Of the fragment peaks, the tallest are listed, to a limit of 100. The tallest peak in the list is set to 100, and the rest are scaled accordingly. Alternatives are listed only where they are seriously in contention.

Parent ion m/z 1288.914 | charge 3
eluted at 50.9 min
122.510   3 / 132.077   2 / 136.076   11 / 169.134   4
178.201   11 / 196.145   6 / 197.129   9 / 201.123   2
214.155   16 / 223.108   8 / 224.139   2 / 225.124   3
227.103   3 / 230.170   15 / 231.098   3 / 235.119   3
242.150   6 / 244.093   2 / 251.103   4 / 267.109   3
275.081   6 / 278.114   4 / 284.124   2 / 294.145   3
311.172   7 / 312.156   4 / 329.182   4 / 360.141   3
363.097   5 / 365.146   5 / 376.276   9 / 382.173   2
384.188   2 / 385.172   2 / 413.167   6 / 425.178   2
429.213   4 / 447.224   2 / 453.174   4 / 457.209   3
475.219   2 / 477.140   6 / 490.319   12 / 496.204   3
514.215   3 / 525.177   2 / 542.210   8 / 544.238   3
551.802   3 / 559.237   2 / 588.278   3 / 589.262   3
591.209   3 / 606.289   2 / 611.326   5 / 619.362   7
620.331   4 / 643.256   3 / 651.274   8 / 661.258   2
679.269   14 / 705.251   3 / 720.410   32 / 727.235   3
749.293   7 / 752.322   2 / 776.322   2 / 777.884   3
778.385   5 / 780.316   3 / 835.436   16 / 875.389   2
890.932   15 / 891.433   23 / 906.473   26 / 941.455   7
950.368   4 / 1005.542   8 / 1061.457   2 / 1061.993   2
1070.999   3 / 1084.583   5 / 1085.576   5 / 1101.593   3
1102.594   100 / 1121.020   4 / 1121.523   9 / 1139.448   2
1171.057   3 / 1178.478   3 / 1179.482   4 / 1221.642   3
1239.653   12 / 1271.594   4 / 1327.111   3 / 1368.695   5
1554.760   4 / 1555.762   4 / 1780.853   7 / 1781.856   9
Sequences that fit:
1. QISYNC(cam)SDLDQSNVTEETPEGEEHPVADTENK(tmt) (very high)
Backbone bonds with an ion: 17 of 31; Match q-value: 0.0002; Species: Mus musculus; Order not fixed by the main ion series: Q1-I2, Y4-N5, C6-V14, T15-E17, P19-E20, G21-E22
Fragment matches: 136.076 is Y immonium; 169.134 is internal PV-28; 197.129 is internal PV; 201.123 is internal IS; 214.155 is a2; 223.108 is internal SY-28; 224.139 is b2-18; 225.124 is b2-17; 227.103 is internal PE; 230.170 is whole tag; 231.098 is internal TE; 235.119 is internal HP; 242.150 is b2; 244.093 is internal DQ; 251.103 is internal SY; 267.109 is internal EH; 275.081 is internal NC(cam); 278.114 is internal YN; 284.124 is internal PEG; 311.172 is b3-18; 312.156 is b3-17; 329.182 is b3; 360.141 is internal TEE; 363.097 is internal C(cam)SD; 365.146 is internal SYN; 376.276 is y1; 385.172 is internal TPEG; 413.167 is internal PEGE; 429.213 is internal QSNV; 453.174 is internal GEEH; 475.219 is b4-17; 477.140 is internal NC(cam)SD; 490.319 is y2; 525.177 is internal SYNC(cam); 542.210 is internal PEGEE; 551.802 is y8^2; 588.278 is b5-18; 589.262 is b5-17; 606.289 is b5; 611.326 is y9-18^2; 619.362 is y3; 620.331 is y9^2; 679.269 is internal PEGEEH; 720.410 is y4; 749.293 is b6-17; 777.884 is y12^2; 778.385 is y12^2 M+1; 835.436 is y5; 890.932 is y14^2; 891.433 is y14^2 M+1; 906.473 is y6; 941.455 is y15^2; 950.368 is b8-18; 1005.542 is y7; 1061.993 is y17-17^2; 1084.583 is y8-18; 1085.576 is y8-17; 1102.594 is y8; 1121.020 is y18^2; 1121.523 is y18^2 M+1; 1178.478 is b10-18; 1179.482 is b10-18 M+1; 1221.642 is y9-18; 1239.653 is y9; 1368.695 is y10; 1554.760 is y12; 1555.762 is y12 M+1; 1780.853 is y14; 1781.856 is y14 M+1

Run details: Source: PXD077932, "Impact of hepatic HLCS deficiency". Organism(s): Mus musculus. Conditions of this sample: run type: fraction series; material: liver; genotype: Hlcs floxed; time: 24 h fasted; tmt mix: eGFP-injected control and iCre-injected Hlcs liver knockout; fraction: 19. The digesting enzyme was trypsin. Instrument: Orbitrap Fusion Lumos; fragmentation: HCD.